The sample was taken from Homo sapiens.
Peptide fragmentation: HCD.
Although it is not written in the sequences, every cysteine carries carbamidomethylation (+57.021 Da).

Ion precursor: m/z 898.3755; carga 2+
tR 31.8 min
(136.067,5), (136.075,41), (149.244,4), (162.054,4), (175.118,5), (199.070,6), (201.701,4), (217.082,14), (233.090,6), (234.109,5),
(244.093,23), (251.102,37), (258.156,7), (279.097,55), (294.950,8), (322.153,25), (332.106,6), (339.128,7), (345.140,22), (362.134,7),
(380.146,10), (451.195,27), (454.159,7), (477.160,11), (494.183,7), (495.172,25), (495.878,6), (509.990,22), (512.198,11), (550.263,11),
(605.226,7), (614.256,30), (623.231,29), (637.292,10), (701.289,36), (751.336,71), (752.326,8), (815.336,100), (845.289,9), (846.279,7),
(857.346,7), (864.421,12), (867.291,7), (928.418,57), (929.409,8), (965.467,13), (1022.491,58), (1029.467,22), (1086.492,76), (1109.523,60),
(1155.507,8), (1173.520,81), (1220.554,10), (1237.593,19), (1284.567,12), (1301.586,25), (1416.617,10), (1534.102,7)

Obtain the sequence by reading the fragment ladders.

Precursor m/z = 898.3755, charge = 2+, neutral mass = 1794.736 Da.

y series (read from the C-terminus; start 19.018, water plus a proton):
y1 175.118: +156.100 = R
y2 322.153: +147.035 = M(+15.99)
y3 451.195: +129.042 = E
y4 614.256: +163.061 = Y
y5 701.289: +87.033 = S
y6 815.336: +114.047 = N
y7 928.418: +113.082 = L/I
y8 1029.467: +101.049 = T
y9 1086.492: +57.025 = G
y10 1173.520: +87.028 = S
y11 1301.586: +128.066 = Q
y12 1416.617: +115.031 = D
Interval from the last y ion to the full peptide (MH+): 379.13 = a gap, not read here

In the b series, reading runs from the N-terminus and begins at a proton (1.007):
b2 279.097: +278.090 = a gap that could be D + Y, or F + M, or M + M(+15.99)
b3 380.146: +101.049 = T
b4 495.172: +115.026 = D
b5 623.231: +128.059 = Q

That gives <gap 278.090>TDQSGTLNSYEM[Oxidation]R; these steps do not settle the rest. Mass does not tell L from I, so L stands for either.

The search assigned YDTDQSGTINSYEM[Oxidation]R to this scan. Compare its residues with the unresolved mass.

278.090: YD, 278.090 by calculation
Its calculated mass is 1794.737 Da, and the precursor gives 1794.736.

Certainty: secure, 99%
Assignments:
175.118: y1
322.153: y2
451.195: y3
614.256: y4
701.289: y5
815.336: y6
928.418: y7
1029.467: y8
1086.492: y9
1173.520: y10
1301.586: y11
1416.617: y12
279.097: b2
380.146: b3
495.172: b4
623.231: b5
258.156: y2-CH4SO
550.263: y4-CH4SO
637.292: y5-CH4SO
751.336: y6-CH4SO
864.421: y7-CH4SO
965.467: y8-CH4SO
1022.491: y9-CH4SO
1109.523: y10-CH4SO
1155.507: y10-H2O
1284.567: y11-NH3
362.134: b3-H2O
477.160: b4-H2O
605.226: b5-H2O
251.102: a2
199.070: internal DT-H2O
217.082: internal DT
244.093: internal DQ
332.106: internal DTD
345.140: internal TDQ
136.075: imm Y